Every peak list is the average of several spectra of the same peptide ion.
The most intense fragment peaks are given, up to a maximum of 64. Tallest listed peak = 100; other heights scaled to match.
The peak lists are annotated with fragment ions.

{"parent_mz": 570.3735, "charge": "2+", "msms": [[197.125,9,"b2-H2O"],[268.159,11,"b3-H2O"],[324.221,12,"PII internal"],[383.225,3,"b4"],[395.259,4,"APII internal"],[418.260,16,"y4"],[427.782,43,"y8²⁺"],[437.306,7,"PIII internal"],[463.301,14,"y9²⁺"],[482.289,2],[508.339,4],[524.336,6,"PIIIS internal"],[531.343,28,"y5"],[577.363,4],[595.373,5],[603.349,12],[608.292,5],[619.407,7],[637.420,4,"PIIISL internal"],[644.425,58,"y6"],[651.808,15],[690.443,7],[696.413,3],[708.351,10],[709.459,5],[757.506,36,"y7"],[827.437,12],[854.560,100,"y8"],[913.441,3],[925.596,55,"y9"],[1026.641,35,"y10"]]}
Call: ITAPIIISLAK - 99%
Modified residues: none
Bonds covered: 7 of 10
Stretches of unproven order: S8-K11

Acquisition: The sample under study is from Zea mays. Fragmentation was done with CID.